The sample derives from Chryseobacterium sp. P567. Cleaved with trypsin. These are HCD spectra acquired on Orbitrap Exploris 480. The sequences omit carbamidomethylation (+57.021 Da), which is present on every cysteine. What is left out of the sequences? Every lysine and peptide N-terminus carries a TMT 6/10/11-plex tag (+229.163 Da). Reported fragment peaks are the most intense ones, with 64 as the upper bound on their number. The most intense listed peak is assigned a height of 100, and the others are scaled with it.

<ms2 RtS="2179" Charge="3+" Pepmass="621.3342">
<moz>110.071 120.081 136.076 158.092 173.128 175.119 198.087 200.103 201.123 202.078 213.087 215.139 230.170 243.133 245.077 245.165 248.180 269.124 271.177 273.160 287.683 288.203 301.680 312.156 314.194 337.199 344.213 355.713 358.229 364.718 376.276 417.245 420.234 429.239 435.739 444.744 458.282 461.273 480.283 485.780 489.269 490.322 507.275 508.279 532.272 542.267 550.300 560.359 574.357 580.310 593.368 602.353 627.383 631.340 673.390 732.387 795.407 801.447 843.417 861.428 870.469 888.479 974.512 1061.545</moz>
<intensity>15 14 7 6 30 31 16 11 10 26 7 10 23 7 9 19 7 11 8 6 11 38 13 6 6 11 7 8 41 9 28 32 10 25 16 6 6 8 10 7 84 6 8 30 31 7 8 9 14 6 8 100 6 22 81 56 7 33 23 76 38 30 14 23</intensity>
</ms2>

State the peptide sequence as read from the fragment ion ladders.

The neutral mass calculated from the precursor m/z 621.3342 and charge 3+ is 1860.981 Da.

y ions, from the C-terminus, starting at water plus a proton (19.018):
y1 175.119: +156.101 = R
y2 288.203: +113.084 = L/I
y3 417.245: +129.042 = E
y4 532.272: +115.027 = D
y5 631.340: +99.068 = V
y6 732.387: +101.047 = T
y7 861.428: +129.041 = E
y8 974.512: +113.084 = L/I
y9 1061.545: +87.033 = S
From the final y ion to the whole peptide (MH+): 800.44 = an unassigned stretch

From a start of one proton (1.007), the b ions read from the N-terminal end:
b1 358.229: +357.222 = Q with the terminal +229.16
b2 489.269: +131.040 = M
b3 602.353: +113.084 = L/I
b4 673.390: +71.037 = A
b5 801.447: +128.057 = Q
b6 888.479: +87.032 = S

For the matched peptide, QMIAQSIETVDEIR, the calculated mass is 1860.982 Da. Caveat: nothing in these steps tells L from I.

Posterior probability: 0.99
Fragment annotation:
y1 175.12
y2 288.20
y3 417.25
y4 532.27
y5 631.34
y6 732.39
y7 861.43
y8 974.51
y9 1061.55
b1 358.23
b2 489.27
b3 602.35
b4 673.39
b5 801.45
b6 888.48
y1-NH3 158.09
y2-NH3 271.18
y7-H2O 843.42
b6-H2O 870.47
a2 461.27
a3 574.36
int. SI-CO 173.13
int. AQ 200.10
int. SI 201.12
int. IE-CO 215.14
int. IE 243.13
int. DE 245.08
intact tag 230.17